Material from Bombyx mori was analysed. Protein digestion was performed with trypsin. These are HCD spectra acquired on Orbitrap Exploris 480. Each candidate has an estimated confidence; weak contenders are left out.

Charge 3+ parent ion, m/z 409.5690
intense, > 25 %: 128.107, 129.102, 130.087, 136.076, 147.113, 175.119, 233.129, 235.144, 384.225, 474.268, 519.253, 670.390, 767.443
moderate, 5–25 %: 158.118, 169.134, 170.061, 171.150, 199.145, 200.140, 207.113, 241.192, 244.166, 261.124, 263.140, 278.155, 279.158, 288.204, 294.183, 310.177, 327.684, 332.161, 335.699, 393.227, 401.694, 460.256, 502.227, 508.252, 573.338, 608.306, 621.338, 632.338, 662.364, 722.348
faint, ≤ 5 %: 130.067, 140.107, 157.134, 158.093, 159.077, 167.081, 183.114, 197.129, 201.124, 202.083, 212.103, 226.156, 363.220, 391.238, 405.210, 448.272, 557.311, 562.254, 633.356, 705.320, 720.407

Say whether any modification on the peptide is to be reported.
No, nothing to report.

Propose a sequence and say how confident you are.
PYAKPPVGELR, 99%

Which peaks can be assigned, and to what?
136.076 -> Imm-Y | 158.093 -> y1-NH3 | 175.119 -> y1 | 233.129 -> a2 | 261.124 -> b2 | 279.158 -> b5++ | 288.204 -> y2 | 294.183 -> int. PPV | 327.684 -> b6++ | 332.161 -> b3 | 335.699 -> y6++ | 384.225 -> y7++ | 448.272 -> y8++ | 460.256 -> b4 | 474.268 -> y4 | 557.311 -> b5 | 573.338 -> y5 | 670.390 -> y6 | 767.443 -> y7